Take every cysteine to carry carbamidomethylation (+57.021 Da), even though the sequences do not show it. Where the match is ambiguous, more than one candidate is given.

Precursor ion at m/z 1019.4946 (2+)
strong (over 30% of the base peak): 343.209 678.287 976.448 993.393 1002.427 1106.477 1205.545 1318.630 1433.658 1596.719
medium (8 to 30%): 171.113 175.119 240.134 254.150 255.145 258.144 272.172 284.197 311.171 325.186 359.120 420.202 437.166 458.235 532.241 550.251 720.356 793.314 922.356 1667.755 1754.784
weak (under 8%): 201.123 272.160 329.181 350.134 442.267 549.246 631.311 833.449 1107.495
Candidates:
1. VALSAYDLVLAEDEEMNR [99%]
Formula: C87H140N22O32S | Mass error: +1.1 ppm | Share of listed intensity explained: 60% | Bonds covered: 15 of 17
Explained peaks: 175.119 y1 | 420.202 y3 | 549.246 y4 | 678.287 y5 | 793.314 y6 | 922.356 y7 | 993.393 y8 | 1106.477 y9 | 1205.545 y10 | 1318.630 y11 | 1433.658 y12 | 1596.719 y13 | 1667.755 y14 | 1754.784 y15 | 171.113 b2 | 284.197 b3 | 442.267 b5 | 720.356 b7 | 201.123 int(LS) | 254.150 int(ALS-H2O) | 272.160 int(ALS) | 350.134 int(AYD) | 437.166 int(SAYD)

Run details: The sample was obtained from Homo sapiens. Conditions of this sample: clinical group: histologically normal; time: adult; material: monocytes; extract: basic reversed-phase peptide fractionation; method: basic reversed-phase fractionation, LTQ Orbitrap Elite; fraction: 09. The experiment used HCD for fragmentation.